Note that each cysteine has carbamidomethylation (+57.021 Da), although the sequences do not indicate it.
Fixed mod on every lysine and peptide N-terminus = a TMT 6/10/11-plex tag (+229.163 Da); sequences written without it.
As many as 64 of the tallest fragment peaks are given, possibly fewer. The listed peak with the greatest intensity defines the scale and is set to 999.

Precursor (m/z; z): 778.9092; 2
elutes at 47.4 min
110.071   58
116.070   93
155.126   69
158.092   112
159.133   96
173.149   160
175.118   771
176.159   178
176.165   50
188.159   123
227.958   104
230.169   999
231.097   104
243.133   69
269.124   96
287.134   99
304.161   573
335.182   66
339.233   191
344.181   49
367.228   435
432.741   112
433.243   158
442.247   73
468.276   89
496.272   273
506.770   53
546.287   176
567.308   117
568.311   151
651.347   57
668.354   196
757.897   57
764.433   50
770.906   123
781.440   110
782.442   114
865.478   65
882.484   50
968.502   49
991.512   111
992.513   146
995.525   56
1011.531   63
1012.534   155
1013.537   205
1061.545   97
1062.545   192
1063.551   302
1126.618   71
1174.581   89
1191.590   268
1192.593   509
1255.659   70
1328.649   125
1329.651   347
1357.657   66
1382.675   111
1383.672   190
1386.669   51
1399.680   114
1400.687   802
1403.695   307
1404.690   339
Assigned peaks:
mz,ion
175.118,y1 +R
304.161,y2 +E
546.287,y4 +LE
1061.545,y9
367.228,b1 +H
496.272,b2 +E
567.308,b3 +A
668.354,b4 +T
781.440,b5 +I
882.484,b6 +T
1011.531,b7 +E
158.092,y1-NH3
287.134,y2-NH3
432.741,b6-H2O^2
339.233,a1
468.276,a2
344.181,internal ITE
110.071,H immonium
230.169,intact tag
Interpretation: HEATITELEER (99%)
Formula: C63[13C]4H110N17[15N]O24 | Calculated monoisotopic mass: 1555.8045 Da | Matched intensity: 40% | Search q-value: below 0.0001 | Taxon: Drosophila melanogaster | Residues the ladder does not order: L8-E9

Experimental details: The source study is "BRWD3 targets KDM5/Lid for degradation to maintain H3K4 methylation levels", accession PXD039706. The biological source of the sample is Drosophila melanogaster. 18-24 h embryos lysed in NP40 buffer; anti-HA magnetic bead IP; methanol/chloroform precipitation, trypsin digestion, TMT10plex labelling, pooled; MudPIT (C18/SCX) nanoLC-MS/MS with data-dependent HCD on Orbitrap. Conditions of this sample: material: embryos; time: 18-24 h after egg laying; extract: anti-HA immunoprecipitation; mixed conditions: BRWD3-HA IP and Oregon-R control IP, 3 replicates each. Proteins were subjected to digestion with trypsin. For these measurements the instrument was Orbitrap Fusion and fragmentation was done by HCD.